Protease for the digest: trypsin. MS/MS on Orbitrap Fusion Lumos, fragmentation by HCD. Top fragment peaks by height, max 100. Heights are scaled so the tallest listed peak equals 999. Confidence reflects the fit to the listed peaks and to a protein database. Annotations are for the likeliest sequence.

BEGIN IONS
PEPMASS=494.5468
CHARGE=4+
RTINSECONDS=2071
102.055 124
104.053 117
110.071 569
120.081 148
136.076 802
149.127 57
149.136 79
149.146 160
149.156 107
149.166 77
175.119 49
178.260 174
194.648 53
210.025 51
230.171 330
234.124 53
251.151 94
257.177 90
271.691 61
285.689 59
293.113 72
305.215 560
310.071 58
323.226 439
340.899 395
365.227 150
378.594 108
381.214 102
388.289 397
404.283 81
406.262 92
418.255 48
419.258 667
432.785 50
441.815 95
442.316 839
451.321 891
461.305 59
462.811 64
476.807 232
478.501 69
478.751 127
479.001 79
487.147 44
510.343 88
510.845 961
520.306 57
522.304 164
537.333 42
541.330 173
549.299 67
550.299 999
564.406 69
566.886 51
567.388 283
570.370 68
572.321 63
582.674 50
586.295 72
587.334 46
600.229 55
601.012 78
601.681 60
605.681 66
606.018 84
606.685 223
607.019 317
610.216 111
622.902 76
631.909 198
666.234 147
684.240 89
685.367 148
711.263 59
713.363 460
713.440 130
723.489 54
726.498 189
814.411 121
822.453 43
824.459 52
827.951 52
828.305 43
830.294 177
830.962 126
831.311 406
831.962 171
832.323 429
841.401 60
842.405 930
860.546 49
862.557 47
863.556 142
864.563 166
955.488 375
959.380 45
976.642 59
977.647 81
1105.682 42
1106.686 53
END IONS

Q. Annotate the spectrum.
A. 451.32 is y1; 442.32 is y2^2+; 510.85 is y3^2+; 340.90 is y3^3+; 567.39 is y4^2+; 378.59 is y4^3+; 631.91 is y5^2+; 713.44 is y6^2+; 419.26 is b1; 550.30 is b2; 713.36 is b3; 842.41 is b4; 955.49 is b5; 622.90 is y5-H2O^2+; 522.30 is a2; 685.37 is a3; 814.41 is a4; 251.15 is LH internal; 293.11 is YE internal; 570.37 is HK(tmtpro) internal; 102.06 is imm E; 104.05 is imm M; 110.07 is imm H; 136.08 is imm Y; 305.22 is whole tag

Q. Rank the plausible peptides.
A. (tmtpro)-NMYELHK(tmtpro)K(tmtpro)
Estimated probability: 0.99

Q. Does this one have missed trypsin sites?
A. Yes; the enzyme missed 1, after K7.

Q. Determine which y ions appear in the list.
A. y1, y2, y3, y4, y5 and y6.